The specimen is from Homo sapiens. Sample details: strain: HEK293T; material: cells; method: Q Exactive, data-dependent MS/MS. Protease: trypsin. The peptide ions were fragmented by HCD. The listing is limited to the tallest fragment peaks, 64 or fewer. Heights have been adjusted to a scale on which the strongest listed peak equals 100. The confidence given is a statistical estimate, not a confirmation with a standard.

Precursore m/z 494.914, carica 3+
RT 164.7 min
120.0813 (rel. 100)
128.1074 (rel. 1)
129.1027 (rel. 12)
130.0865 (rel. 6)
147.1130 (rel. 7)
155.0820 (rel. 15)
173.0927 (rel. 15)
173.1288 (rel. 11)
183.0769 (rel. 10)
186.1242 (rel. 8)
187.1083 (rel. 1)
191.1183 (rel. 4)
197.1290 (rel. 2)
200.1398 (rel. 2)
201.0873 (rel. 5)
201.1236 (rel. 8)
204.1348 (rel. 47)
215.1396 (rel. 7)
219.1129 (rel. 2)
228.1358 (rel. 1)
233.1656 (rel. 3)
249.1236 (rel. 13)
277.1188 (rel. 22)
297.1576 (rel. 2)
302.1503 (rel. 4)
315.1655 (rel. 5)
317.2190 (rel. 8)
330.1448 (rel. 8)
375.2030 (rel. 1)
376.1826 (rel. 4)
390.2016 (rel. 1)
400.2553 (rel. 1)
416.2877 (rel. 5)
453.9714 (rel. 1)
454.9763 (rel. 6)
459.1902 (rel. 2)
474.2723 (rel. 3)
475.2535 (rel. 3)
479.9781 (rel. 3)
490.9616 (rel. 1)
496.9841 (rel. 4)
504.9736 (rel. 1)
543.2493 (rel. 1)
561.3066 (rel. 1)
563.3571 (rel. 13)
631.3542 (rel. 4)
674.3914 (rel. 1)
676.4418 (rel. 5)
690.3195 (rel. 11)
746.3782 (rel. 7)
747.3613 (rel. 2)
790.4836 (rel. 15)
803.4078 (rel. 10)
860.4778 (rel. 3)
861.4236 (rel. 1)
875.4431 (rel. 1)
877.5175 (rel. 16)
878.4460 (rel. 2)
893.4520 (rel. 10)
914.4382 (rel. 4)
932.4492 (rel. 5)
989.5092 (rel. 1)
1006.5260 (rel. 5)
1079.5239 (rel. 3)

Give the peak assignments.
120.0813 -> imm. F, 204.1348 -> y2, 277.1188 -> int(FE), 173.0927 -> a2, 249.1236 -> int(FE-CO), 129.1027 -> y1-H2O, 183.0769 -> b2-H2O, 893.4520 -> y8, 186.1242 -> y2-H2O, 330.1448 -> b3-H2O, 147.1130 -> y1, 746.3782 -> y7, 130.0865 -> y1-NH3, 201.0873 -> b2, 1006.5260 -> y9, 376.1826 -> y4, 191.1183 -> int(AF-CO), 631.3542 -> y6, 475.2535 -> y5, 459.1902 -> b4-H2O, 219.1129 -> int(AF), 390.2016 -> int(FEL), 875.4431 -> y8-H2O, 187.1083 -> y2-NH3, 989.5092 -> y9-NH3

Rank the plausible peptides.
{"EAFELFDRVGDGK": "confident, 99%"}